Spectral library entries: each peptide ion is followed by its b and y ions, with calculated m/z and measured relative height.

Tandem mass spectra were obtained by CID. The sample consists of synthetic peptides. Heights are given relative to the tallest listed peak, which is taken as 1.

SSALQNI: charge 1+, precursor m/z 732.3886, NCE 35
	246.108/0.09 b3
	359.193/0.34 b4
	374.203/0.41 y3
	487.287/1.00 y4
	558.325/0.17 y5
	601.294/0.72 b6

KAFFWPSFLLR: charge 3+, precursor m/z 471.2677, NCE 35
	274.681/0.06 y4^2+
	288.203/0.12 y2
	340.681/0.50 b5^2+
	366.724/1.00 y6^2+
	389.208/0.12 b6^2+
	401.287/0.25 y3
	432.724/0.31 b7^2+
	459.763/1.00 y7^2+
	494.276/0.25 b4
	548.355/0.25 y4
	562.800/0.12 b9^2+
	606.832/0.12 y9^2+
	635.388/0.19 y5
	680.355/0.69 b5
	732.440/0.25 y6

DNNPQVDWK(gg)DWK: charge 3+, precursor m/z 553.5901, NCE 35
	230.077/0.24 b2
	333.192/0.29 y2
	344.120/0.08 b3
	345.682/0.07 y4^2+
	438.722/0.12 y5^2+
	441.173/0.08 b4
	448.219/0.10 y3
	496.235/0.38 y6^2+
	545.769/0.22 y7^2+
	569.231/0.03 b5
	606.276/0.05 b9^2+
	609.799/0.06 y8^2+
	658.325/1.00 y9^2+
	663.789/0.28 b10^2+
	668.300/0.10 b6
	690.357/0.06 y4
	715.347/0.60 y10^2+
	756.829/0.04 b11^2+
	772.368/0.07 y11^2+
	783.327/0.03 b7
	876.436/0.03 y5
	991.463/0.02 y6

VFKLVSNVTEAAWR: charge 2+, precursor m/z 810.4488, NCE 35
	247.144/0.01 b2
	361.198/0.13 y2
	375.239/0.09 b3
	432.235/0.16 y3
	444.271/0.03 b8^2+
	488.323/0.41 b4
	503.272/0.27 y4
	517.257/0.07 y9^2+
	559.316/0.08 b10^2+
	566.791/0.05 y10^2+
	587.392/0.38 b5
	594.835/0.04 b11^2+
	623.333/0.05 y11^2+
	630.353/0.05 b12^2+
	632.315/0.19 y5
	674.424/0.13 b6
	687.380/0.38 y12^2+
	723.393/0.06 b13^2+
	733.363/0.55 y6
	760.915/0.14 y13^2+
	788.466/0.30 b7
	832.431/0.16 y7
	887.535/0.19 b8
	946.474/0.31 y8
	988.583/0.04 b9
	1033.506/1.00 y9
	1117.625/0.14 b10
	1132.575/0.82 y10
	1188.662/0.07 b11
	1245.659/0.39 y11
	1259.699/0.10 b12
	1373.754/0.03 y12
	1445.779/0.05 b13

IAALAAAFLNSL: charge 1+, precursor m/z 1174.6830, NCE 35
	446.261/0.01 y4
	511.324/0.03 b6
	582.361/0.12 b7
	593.329/0.02 y5
	664.366/0.03 y6
	729.429/0.53 b8
	735.404/0.04 y7
	806.441/0.04 y8
	842.513/0.53 b9
	919.525/0.02 y9
	956.556/0.34 b10
	990.562/0.02 y10
	1043.588/1.00 b11
	1061.599/0.04 y11

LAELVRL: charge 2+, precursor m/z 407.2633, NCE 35
	132.102/0.03 y1
	185.128/0.44 b2
	288.203/0.15 y2
	314.171/0.20 b3
	315.203/0.07 y5^2+
	341.716/0.25 b6^2+
	350.721/0.02 y6^2+
	387.271/0.25 y3
	427.255/0.13 b4
	500.355/0.30 y4
	526.324/0.06 b5
	629.398/1.00 y5
	682.425/0.10 b6
	700.435/0.11 y6

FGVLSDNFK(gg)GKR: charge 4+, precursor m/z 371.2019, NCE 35
	120.750/0.17 y3^3+
	175.119/0.03 y1
	180.621/0.02 y3^2+
	201.463/0.01 y4^3+
	205.097/0.15 b2
	250.485/0.03 y5^3+
	288.500/0.21 y6^3+
	301.690/0.40 y4^2+
	304.166/0.24 b3
	326.842/0.17 y7^3+
	355.853/0.18 y8^3+
	360.235/0.05 y3
	375.224/0.47 y5^2+
	417.250/0.29 b4
	426.570/0.18 y10^3+
	432.246/1.00 y6^2+
	445.577/0.16 y11^3+
	489.759/0.49 y7^2+
	504.282/0.04 b5
	533.275/0.42 y8^2+
	561.783/0.01 b9^2+
	589.817/0.24 y9^2+
	602.373/0.03 y4
	619.309/0.06 b6
	733.352/0.03 b7

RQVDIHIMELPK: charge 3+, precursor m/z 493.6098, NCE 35
	147.113/0.02 y1
	244.166/0.12 y2
	357.250/0.13 y3
	365.712/0.05 y6^2+
	375.206/0.29 b6^2+
	384.235/0.05 b3
	431.748/0.12 b7^2+
	434.241/0.49 y7^2+
	486.292/0.05 y4
	497.269/0.03 b8^2+
	499.262/1.00 b4
	548.297/0.08 y9^2+
	561.790/0.40 b9^2+
	612.346/0.21 b5
	617.333/0.31 y5
	618.332/0.36 b10^2+
	666.858/0.01 b11^2+
	730.417/0.76 y6
	749.405/0.06 b6
	862.489/0.02 b7
	867.476/0.02 y7
	980.560/0.03 y8

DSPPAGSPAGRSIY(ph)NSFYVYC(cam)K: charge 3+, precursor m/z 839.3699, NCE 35
	952.924/0.67 y15^2+
	1024.950/1.00 y17^2+
	1060.469/0.33 y18^2+
	1108.995/1.00 y19^2+

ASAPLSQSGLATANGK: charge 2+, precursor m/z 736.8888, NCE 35
	318.177/0.03 y3
	389.214/0.04 y4
	440.250/0.02 b5
	490.262/0.07 y5
	527.282/0.02 b6
	561.299/0.07 y6
	622.336/1.00 y13^2+
	655.341/0.04 b7
	657.854/0.24 y14^2+
	674.383/0.02 y7
	701.370/0.03 y15^2+
	731.405/0.04 y8
	818.437/0.12 y9
	912.479/0.04 b10
	946.495/0.06 y10
	983.516/0.05 b11
	1033.527/0.10 y11
	1084.563/0.02 b12
	1146.611/0.02 y12
	1155.600/0.02 b13
	1243.664/0.05 y13
	1269.643/0.02 b14